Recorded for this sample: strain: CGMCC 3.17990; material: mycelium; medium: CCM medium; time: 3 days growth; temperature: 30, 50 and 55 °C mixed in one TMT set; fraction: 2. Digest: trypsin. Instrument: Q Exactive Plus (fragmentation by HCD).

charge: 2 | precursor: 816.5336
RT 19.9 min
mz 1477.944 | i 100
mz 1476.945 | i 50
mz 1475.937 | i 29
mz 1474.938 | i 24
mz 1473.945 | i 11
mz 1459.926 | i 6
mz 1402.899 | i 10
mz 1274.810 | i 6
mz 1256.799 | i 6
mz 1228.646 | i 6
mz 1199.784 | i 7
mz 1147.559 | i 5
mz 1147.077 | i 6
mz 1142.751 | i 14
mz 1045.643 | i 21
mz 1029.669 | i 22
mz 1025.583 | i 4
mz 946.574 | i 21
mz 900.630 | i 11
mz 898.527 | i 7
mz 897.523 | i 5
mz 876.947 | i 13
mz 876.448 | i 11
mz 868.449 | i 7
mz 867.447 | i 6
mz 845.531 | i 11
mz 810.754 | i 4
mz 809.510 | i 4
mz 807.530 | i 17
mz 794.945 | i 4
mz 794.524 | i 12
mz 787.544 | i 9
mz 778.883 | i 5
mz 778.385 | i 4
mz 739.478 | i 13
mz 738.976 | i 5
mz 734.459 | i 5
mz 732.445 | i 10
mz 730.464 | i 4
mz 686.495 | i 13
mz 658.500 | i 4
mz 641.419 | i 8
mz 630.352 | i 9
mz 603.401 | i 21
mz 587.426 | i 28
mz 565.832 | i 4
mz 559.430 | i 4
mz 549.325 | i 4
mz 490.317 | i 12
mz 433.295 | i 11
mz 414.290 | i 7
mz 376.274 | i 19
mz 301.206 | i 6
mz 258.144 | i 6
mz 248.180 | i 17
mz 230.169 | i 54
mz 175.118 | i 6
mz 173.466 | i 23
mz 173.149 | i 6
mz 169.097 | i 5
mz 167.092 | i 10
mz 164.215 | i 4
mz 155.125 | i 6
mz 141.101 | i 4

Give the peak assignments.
[(376.274, "y(1)"), (433.295, "y(2)"), (490.317, "y(3)"), (603.401, "y(4)"), (732.445, "y(5)"), (845.531, "y(6)"), (946.574, "y(7)"), (1045.643, "y(8)"), (587.426, "b(1)"), (686.495, "b(2)"), (787.544, "b(3)"), (900.630, "b(4)"), (1029.669, "b(5)"), (1142.751, "b(6)"), (1199.784, "b(7)"), (1256.799, "b(8)"), (559.430, "a(1)"), (658.500, "a(2)"), (807.530, "precursor-18^2"), (230.169, "whole tag")]

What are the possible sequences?
[TMT6plex]-K[TMT6plex]VTLELGGK[TMT6plex] (prob. 99%)

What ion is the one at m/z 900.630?
The signal at m/z 900.630 corresponds to b(4), namely the first 4 residues (KVTL), charge 1+.

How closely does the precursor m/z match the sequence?
With a calculated m/z of 816.5368, the error comes to -3.9 ppm.